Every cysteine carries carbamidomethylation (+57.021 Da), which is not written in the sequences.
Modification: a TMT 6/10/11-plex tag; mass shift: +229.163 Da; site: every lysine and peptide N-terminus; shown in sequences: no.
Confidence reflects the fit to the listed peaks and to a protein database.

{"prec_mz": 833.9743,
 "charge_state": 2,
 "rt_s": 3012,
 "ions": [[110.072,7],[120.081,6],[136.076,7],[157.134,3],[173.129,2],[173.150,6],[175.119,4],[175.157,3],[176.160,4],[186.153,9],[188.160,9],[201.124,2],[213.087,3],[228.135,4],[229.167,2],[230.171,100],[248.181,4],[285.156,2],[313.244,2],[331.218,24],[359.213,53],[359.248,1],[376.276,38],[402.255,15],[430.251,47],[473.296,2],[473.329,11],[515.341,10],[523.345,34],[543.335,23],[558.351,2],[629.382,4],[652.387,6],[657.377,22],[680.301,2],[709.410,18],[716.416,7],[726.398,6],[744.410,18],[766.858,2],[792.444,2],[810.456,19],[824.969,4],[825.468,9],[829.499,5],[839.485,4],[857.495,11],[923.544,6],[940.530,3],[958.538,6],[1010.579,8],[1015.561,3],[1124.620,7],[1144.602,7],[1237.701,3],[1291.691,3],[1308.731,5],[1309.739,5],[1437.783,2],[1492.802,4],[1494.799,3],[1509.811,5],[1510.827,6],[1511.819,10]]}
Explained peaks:
| m/z | ion |
|---|---|
| 120.081 | immonium F |
| 173.129 | int SL-CO |
| 201.124 | int SL |
| 228.135 | int LN |
| 230.171 | tag ion |
| 331.218 | a1 |
| 359.213 | b1 |
| 359.248 | y1-NH3 |
| 376.276 | y1 |
| 402.255 | a2 |
| 430.251 | b2 |
| 515.341 | a3 |
| 523.345 | y2 |
| 543.335 | b3 |
| 629.382 | a4 |
| 652.387 | y3 |
| 657.377 | b4 |
| 709.410 | y4 |
| 716.416 | a5 |
| 726.398 | b5-H2O |
| 744.410 | b5 |
| 792.444 | y5-H2O |
| 810.456 | y5 |
| 824.969 | precursor-H2O++ |
| 825.468 | precursor-NH3++ |
| 829.499 | a6 |
| 839.485 | b6-H2O |
| 857.495 | b6 |
| 923.544 | y6 |
| 940.530 | b7-H2O |
| 958.538 | b7 |
| 1010.579 | y7 |
| 1015.561 | b8 |
| 1124.620 | y8 |
| 1144.602 | b9 |
| 1237.701 | y9 |
| 1308.731 | y10 |
| 1309.739 | y10 13C |
Putative IDs:
1. EALNSLTGEFK	0.99
Calculated mass: 1665.9343 Da
Intensity explained: 82%
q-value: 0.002
Species: Mus musculus
Measured neutral mass: 1665.934 Da
Peptide ends: one end was not made by the enzyme

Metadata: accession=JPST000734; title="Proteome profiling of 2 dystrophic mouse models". Taxon: Mus musculus. Conditions of this sample: strain: C57BL/6 background; material: tibialis anterior muscle; health: mixed: healthy and Duchenne muscular dystrophy models; time: 16 weeks of age; multiplexed genotypes: wild type, mdx, mdx52 (3 mice each); fraction: IEF fraction 47. Protease used: trypsin. Note that the data were acquired on Q Exactive with HCD fragmentation.